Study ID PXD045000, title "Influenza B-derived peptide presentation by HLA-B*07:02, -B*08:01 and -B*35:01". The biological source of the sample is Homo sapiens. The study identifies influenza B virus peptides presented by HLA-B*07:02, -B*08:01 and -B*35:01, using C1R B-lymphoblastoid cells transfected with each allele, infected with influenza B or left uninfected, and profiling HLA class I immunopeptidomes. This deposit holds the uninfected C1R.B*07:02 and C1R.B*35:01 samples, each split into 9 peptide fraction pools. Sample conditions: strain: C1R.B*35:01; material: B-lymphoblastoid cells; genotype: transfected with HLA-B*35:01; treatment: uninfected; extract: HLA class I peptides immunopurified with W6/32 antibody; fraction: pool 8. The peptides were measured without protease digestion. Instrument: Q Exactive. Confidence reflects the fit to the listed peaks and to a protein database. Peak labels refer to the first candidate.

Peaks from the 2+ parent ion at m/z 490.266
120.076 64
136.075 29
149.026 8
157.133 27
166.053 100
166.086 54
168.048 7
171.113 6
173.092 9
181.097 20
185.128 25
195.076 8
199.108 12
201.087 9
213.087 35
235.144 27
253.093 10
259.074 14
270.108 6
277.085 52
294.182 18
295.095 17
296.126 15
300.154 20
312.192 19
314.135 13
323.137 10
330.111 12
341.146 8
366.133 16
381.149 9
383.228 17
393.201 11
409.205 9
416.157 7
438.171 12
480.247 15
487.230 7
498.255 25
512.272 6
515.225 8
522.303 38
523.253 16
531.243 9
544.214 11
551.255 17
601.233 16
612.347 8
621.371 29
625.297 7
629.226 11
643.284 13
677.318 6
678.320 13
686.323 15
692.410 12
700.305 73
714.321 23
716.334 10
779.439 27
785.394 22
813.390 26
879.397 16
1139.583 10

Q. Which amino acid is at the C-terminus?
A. Phenylalanine [F].

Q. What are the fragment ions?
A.
166.086  y1
522.303  y4
621.371  y5
692.410  y6
779.439  y7
201.087  b2
270.108  b3-H2O
341.146  b4-H2O
173.092  a2

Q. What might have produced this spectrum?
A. EASAVTVRF 0.99
Apparently also in the isolation window: IADPTLAEM[Oxidation] (2+, m/z 488.74): y1 166.053, b2 185.128, y2 295.095, b3 300.154, y3 366.133, b5 498.255, y6 677.318